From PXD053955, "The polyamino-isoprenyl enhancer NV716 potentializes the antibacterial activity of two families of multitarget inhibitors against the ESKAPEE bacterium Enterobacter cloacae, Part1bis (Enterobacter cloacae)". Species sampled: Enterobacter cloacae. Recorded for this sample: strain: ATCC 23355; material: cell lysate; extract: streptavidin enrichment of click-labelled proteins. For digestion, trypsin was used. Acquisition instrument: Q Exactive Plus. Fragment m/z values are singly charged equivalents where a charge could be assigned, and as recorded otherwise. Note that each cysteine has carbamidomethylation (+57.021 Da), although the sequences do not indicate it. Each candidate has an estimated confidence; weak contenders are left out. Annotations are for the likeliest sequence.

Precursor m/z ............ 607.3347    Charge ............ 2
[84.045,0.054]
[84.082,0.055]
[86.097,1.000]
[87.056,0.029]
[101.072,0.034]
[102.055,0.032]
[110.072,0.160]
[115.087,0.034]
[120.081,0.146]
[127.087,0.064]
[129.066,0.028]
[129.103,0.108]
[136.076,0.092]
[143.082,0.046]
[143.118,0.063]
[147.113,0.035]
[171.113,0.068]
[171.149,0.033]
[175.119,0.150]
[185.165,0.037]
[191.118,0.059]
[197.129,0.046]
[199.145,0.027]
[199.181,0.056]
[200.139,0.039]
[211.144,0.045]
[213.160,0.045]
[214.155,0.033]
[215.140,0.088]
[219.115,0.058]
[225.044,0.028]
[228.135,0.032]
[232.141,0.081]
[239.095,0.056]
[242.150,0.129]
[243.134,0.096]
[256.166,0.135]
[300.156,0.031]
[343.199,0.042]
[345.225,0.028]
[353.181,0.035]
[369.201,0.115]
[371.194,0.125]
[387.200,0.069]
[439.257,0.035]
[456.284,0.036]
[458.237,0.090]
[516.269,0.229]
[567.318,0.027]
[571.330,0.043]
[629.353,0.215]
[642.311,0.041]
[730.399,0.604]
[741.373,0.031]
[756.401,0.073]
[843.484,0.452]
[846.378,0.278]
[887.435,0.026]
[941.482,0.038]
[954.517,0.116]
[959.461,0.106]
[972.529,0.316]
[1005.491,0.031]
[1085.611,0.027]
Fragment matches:
175.119 y1 +R
232.141 y2 +G
369.201 y3 +H
516.269 y4 +F
629.353 y5 +L
730.399 y6 +T
843.484 y7 +L
972.529 y8 +E
1085.611 y9 +I
129.066 b2 +AG
242.150 b3 +I
371.194 b4 +E
954.517 y8-H2O
353.181 b4-H2O
567.318 b6-H2O
101.072 a2
214.155 a3
343.199 a4
143.118 int. GI-CO
171.113 int. GI
197.129 int. LT-H2O
215.140 int. LT
243.134 int. IE
300.156 int. GIE
84.045 E-H2O immonium
86.097 L/I immonium
102.055 E immonium
110.072 H immonium
120.081 F immonium
Call: AGIELTLFHGR [0.90]
Modified residues: none
Formula: C55H88N16O15
Mass error: -5.5 ppm
Matched intensity: 69%
Backbone bonds with an ion: 9 of 10
Order not fixed by the main ion series: A1-G2